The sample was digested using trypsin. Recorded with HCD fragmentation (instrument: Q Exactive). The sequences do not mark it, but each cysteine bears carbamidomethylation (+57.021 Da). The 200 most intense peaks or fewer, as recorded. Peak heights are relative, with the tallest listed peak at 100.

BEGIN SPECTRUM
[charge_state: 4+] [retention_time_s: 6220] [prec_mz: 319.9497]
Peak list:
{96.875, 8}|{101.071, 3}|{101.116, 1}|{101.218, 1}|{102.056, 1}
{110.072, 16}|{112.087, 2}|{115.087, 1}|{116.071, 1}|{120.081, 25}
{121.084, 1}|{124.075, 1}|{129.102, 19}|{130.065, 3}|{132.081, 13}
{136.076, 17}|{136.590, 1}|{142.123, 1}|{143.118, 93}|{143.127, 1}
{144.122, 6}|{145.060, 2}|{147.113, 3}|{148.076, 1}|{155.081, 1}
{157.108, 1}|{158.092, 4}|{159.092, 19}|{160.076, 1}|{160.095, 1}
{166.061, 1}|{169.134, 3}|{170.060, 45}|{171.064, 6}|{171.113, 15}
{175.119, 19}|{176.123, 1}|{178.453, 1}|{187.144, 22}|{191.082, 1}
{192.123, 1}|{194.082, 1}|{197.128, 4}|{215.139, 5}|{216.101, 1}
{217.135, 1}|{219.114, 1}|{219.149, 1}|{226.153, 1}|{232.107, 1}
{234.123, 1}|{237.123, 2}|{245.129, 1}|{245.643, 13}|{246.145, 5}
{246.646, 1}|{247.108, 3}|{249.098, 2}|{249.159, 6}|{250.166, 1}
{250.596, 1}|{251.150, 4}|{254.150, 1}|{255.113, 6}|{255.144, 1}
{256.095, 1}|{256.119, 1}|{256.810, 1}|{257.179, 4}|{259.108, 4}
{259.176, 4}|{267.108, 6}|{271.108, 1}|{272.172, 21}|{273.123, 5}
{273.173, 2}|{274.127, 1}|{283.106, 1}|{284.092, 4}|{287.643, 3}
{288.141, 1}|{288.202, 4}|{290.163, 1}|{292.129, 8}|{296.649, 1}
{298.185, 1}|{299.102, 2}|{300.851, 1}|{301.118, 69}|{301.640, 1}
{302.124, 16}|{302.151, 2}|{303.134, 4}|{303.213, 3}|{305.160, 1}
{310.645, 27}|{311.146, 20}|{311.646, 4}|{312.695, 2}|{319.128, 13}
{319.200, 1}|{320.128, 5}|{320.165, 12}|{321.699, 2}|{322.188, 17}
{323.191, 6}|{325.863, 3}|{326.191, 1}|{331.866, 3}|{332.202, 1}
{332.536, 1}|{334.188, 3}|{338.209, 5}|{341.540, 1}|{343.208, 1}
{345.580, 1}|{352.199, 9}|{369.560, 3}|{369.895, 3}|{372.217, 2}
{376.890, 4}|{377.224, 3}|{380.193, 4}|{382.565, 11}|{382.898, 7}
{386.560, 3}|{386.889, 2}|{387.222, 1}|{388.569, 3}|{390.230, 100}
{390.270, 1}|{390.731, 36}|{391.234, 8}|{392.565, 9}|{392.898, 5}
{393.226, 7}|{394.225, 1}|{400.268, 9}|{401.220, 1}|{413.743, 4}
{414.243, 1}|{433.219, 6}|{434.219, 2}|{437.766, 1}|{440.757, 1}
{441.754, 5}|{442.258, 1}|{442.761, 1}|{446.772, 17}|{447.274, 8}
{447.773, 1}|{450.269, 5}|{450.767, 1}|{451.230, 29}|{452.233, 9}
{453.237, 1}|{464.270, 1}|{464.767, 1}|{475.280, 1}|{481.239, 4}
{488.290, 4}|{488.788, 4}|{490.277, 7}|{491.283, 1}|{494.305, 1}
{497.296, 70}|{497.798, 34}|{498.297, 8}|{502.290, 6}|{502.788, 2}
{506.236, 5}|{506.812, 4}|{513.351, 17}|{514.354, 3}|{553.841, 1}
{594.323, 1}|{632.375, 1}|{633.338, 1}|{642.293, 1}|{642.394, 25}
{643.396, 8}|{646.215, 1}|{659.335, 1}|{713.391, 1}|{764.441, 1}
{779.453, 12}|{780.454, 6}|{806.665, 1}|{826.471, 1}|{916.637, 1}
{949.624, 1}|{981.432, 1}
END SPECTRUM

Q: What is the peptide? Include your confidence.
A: LGLTIHEIKPR
How sure: firm, 99%

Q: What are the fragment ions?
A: 102.06: imm. E | 110.07: imm. H | 112.09: imm. R-NH3 | 136.59: y2^2 | 143.12: a2 | 144.12: a2+i | 157.11: y1-H2O | 158.09: y1-NH3 | 171.11: b2 | 175.12: y1 | 176.12: y1+i | 187.14: internal LT-CO | 192.12: y3-NH3^2 | 197.13: internal LT-H2O | 215.14: internal LT | 226.15: internal KP | 249.10: internal HE-H2O | 251.15: internal IH | 255.14: y2-NH3 | 257.18: y4^2 | 267.11: internal HE | 272.17: y2 | 273.17: y2+i | 298.19: y7^3 | 312.70: y5-H2O^2 | 321.70: y5^2 | 331.87: y8^3 | 332.20: y8^3+i | 332.54: y8^3+2i | 334.19: internal TIH-H2O | 352.20: internal TIH | 369.56: y9^3 | 369.90: y9^3+i | 380.19: internal IHE | 388.57: y10^3 | 390.23: y6^2 | 390.73: y6^2+i | 391.23: y6^2+2i | 400.27: y3 | 437.77: y7-H2O^2 | 446.77: y7^2 | 447.27: y7^2+i | 447.77: y7^2+2i | 481.24: internal TIHE | 488.29: y8-H2O^2 | 488.79: y8-H2O^2+i | 494.31: b9-H2O^2 | 497.30: y8^2 | 497.80: y8^2+i | 498.30: y8^2+2i | 513.35: y4 | 514.35: y4+i | 553.84: y9^2 | 642.39: y5 | 643.40: y5+i | 779.45: y6 | 780.45: y6+i

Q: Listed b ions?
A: b2.

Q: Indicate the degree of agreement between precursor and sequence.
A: The mass error is +2.6 ppm, as the calculated m/z is 319.9489.